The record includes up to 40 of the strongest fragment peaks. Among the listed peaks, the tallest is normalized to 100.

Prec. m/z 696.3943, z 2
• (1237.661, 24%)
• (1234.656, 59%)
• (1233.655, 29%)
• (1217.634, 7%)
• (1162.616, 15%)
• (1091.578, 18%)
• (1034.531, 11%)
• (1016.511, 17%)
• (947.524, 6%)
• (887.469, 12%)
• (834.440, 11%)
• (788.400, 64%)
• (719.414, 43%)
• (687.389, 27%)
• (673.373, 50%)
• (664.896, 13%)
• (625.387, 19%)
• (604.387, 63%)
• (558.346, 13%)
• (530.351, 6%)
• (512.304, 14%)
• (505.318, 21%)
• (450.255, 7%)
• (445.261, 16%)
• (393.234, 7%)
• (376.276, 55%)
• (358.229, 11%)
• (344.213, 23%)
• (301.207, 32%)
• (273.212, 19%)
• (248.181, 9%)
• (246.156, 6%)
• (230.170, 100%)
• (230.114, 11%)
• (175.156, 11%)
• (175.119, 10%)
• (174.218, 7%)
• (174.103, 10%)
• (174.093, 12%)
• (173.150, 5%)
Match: (+229.16)-AGSLDDVEK(+229.16) (near certain, 99%)
Precursor error: +2.2 ppm; Explained intensity: 66%; Protein's organism: Oceanidesulfovibrio marinus; Observed mass: 1390.774 Da; Stretches of unproven order: none
Marked peaks:
cleaved tag: 230.17
a_1: 273.21
b_1: 301.21
b_2: 358.23
y_1: 376.28
b_3: 445.26
y_2: 505.32
a_4: 530.35
b_4: 558.35
y_3: 604.39
b_5: 673.37
prec-H2O^2: 687.39
y_4: 719.41
b_6: 788.40
y_5: 834.44
b_7: 887.47
y_6: 947.52
b_8: 1016.51
y_8: 1091.58

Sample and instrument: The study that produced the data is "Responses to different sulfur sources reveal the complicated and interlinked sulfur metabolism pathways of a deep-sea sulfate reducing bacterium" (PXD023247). Sample source (organism): Oceanidesulfovibrio marinus. Experimental condition: run type: fraction series; strain: CS1; material: cells. Digestion protease: trypsin. Peptides were fragmented with HCD and the spectra were recorded on Q Exactive Plus.